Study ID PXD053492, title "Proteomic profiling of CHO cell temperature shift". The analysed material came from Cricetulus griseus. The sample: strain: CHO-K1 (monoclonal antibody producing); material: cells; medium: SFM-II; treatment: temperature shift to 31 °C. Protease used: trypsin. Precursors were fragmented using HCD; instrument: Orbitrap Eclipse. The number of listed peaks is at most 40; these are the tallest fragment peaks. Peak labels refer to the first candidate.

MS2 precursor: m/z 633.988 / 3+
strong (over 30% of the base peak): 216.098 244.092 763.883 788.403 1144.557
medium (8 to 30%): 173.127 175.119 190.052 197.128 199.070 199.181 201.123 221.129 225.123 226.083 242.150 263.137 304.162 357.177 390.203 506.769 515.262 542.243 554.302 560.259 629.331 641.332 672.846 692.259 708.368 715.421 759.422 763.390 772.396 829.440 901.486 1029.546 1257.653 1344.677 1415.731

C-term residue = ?
Arginine (R)

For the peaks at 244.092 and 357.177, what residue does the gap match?
They sit 113.085 apart, and that matches leucine or isoleucine (L/I) (residue mass 113.084).

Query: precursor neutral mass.
Using (m/z − 1.00728) × 3, the mass is 1898.942 Da.

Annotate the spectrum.
175.119 -> y1 +R, 304.162 -> y2 +E, 554.302 -> y4 +HL, 641.332 -> y5 +S, 788.403 -> y6 +F, 901.486 -> y7 +I, 1029.546 -> y8 +Q, 1257.653 -> y10 +ID, 629.331 -> y10++, 1344.677 -> y11 +S, 672.846 -> y11++, 1415.731 -> y12 +A, 708.368 -> y12++, 772.396 -> y13++ +Q, 515.262 -> y13+++, 244.092 -> b2 +NE, 357.177 -> b3 +I, 763.390 -> y13-H2O++, 763.883 -> y13-NH3++, 226.083 -> b2-H2O, 216.098 -> a2, 173.127 -> internal SI-CO, 201.123 -> internal SI, 242.150 -> internal IQ

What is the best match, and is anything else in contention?
NEIQASIDQIFSHLER - high